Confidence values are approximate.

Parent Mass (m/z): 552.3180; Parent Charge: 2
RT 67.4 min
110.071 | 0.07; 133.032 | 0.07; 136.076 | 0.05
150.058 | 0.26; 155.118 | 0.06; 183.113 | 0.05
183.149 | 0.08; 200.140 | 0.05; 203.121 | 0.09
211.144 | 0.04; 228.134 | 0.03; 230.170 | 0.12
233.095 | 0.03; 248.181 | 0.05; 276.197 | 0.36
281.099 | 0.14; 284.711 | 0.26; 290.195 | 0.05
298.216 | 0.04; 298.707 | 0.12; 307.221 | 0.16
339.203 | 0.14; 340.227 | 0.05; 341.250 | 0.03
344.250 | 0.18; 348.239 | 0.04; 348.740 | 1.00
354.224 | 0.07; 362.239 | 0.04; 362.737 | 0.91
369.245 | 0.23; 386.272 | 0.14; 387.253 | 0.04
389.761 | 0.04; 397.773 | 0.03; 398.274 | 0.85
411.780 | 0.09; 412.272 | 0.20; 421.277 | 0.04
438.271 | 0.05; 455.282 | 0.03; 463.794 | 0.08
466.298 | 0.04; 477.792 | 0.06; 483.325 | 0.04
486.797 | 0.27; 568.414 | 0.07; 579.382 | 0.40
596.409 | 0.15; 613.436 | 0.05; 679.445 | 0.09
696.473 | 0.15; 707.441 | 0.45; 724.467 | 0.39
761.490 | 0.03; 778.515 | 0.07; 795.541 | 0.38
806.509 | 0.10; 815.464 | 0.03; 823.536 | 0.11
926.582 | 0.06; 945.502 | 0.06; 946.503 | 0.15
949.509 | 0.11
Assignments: 150.058 = y1; 281.099 = y2; 386.272 = b1; 483.325 = b2; 596.409 = b3; 724.467 = b4; 362.737 = b4(2+); 823.536 = b5; 412.272 = b5(2+); 477.792 = b6(2+); 466.298 = b2-17; 579.382 = b3-17; 707.441 = b4-17; 354.224 = b4-17(2+); 806.509 = b5-17; 568.414 = a3; 696.473 = a4; 795.541 = a5; 339.203 = internal PIQ; 438.271 = internal PIQV; 230.170 = cleaved tag
Candidate: [TMT6plex]-RPIQVMM
Certainty: 0.99
Mods: a TMT 6/10/11-plex tag on the N-terminus; Chemical formula: C45[13C]4H87N12[15N]O11S2; Precursor error: +1.9 ppm; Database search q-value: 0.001; Protein match: Cyclin-dependent kinase inhibitor 2A (CDKN2A, P42771); Residues: 47-53; Taxon: Homo sapiens; Peptide ends: one end was not made by the enzyme; Stretches of unproven order: none

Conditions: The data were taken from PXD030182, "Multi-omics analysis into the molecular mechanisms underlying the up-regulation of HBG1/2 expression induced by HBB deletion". Organism(s): Homo sapiens. The sample: strain: HUDEP2; material: cells; mixed conditions: wild type and HBB knockout. Proteins were digested with trypsin. The mass spectrometer used was LTQ Orbitrap, with HCD as the fragmentation method.